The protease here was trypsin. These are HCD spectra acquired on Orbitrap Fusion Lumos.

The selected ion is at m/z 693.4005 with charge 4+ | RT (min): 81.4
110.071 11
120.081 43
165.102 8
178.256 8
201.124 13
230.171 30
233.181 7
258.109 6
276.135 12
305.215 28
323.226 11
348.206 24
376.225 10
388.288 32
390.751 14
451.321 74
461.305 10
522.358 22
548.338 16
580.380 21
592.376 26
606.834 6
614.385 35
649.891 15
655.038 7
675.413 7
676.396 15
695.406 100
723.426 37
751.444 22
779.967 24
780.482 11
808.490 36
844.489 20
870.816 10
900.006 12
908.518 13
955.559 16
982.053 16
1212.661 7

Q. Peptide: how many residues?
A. 14 residues long.

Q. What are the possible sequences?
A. {"FK(tmtpro)DIFQEIFDK(tmtpro)HYK(tmtpro)": 0.99}

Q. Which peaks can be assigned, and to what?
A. 110.071 = imm. H, 120.081 = imm. F, 258.109 = int QE, 276.135 = int FQ, 305.215 = intact tag, 348.206 = b3^2+, 376.225 = y3^2+, 451.321 = y1, 548.338 = int K(tmtpro)D, 580.380 = b2, 592.376 = y4^2+, 606.834 = b7^2+, 614.385 = y2, 649.891 = y5^2+, 655.038 = y10^3+, 695.406 = b3, 723.426 = y6^2+, 751.444 = y3, 779.967 = y7^2+, 808.490 = b4, 844.489 = y8^2+, 900.006 = y9-NH3^2+, 908.518 = y9^2+, 955.559 = b5, 982.053 = y10^2+, 1212.661 = b7

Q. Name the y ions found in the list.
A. y1, y2, y3, y4, y5, y6, y7, y8, y9 and y10.